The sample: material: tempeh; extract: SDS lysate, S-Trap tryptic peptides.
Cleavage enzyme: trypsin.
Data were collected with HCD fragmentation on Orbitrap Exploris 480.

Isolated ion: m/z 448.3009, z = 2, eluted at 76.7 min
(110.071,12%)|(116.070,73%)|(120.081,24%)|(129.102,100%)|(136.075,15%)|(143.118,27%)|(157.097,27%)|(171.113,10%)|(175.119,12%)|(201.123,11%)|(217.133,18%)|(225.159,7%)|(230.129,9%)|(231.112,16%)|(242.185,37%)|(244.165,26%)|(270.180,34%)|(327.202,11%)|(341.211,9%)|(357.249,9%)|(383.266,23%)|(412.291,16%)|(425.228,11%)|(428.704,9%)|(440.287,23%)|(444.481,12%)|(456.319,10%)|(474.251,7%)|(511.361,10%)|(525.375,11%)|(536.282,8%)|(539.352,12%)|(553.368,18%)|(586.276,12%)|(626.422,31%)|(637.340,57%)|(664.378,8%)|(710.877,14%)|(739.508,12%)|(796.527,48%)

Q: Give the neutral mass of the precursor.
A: 894.587 Da, which is the difference m/z − 1.00728 multiplied by 2.

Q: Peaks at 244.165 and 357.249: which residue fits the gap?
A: Delta = 113.084; match: leucine or isoleucine (L/I) (residue mass 113.084).

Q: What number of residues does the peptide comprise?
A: It has 9 residues.

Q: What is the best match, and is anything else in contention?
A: VGLGLVLKP
Match probability: 99%

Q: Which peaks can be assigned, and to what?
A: y1 116.070, a2 129.102, int GL-CO 143.118, b2 157.097, int GL 171.113, a3 242.185, y2 244.165, b3 270.180, b4 327.202, y3 357.249, int LGLV 383.266, a5 412.291, b5 440.287, y4 456.319, a6 511.361, b6 539.352, y6 626.422, y7 739.508, y8 796.527

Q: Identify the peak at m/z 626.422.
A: Ion: y6. m/z: 626.422. Corresponds to the last 6 residues (GLVLKP), charge 1+.

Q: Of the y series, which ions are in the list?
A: y1, y2, y3, y4, y6, y7 and y8.

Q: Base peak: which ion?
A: m/z 129.102 is due to a2, that is, the first 2 residues (VG), charge 1+, minus CO.